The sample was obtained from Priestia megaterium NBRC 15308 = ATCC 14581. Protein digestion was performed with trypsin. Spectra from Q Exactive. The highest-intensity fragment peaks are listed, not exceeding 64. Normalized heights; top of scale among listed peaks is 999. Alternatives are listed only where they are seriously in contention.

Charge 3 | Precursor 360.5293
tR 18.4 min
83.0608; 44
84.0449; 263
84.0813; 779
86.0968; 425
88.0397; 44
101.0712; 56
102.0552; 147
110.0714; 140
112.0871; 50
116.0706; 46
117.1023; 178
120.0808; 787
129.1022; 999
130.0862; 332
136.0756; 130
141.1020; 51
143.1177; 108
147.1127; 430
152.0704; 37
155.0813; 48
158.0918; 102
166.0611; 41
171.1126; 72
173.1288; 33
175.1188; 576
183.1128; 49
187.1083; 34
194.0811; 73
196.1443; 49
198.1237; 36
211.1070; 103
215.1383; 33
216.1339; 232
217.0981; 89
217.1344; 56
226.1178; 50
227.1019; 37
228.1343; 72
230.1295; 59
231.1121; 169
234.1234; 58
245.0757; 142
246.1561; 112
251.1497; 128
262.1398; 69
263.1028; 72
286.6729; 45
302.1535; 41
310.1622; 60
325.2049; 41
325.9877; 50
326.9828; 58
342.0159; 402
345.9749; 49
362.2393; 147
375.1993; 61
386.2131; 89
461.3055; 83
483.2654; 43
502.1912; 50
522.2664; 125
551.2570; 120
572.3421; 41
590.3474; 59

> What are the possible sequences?
#1 VQFDEVSKK (prob. 99%)

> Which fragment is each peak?
* 129.1022 = y1-H2O+
* 120.0808 = immonium F
* 84.0813 = immonium K-NH3
* 147.1127 = y1+
* 130.0862 = y1-NH3+
* 84.0449 = immonium E-H2O
* 102.0552 = immonium E
* 362.2393 = y3+
* 211.1070 = b2-NH3+
* 461.3055 = y4+
* 228.1343 = b2+
* 375.1993 = b3+
* 590.3474 = y5+
* 101.0712 = immonium Q
* 286.6729 = y5-H2O++
* 88.0397 = immonium D
* 572.3421 = y5-H2O+

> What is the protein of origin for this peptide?
ABC transporter family protein (BG04_3412, A0A0B6AI73), residues 5 to 13.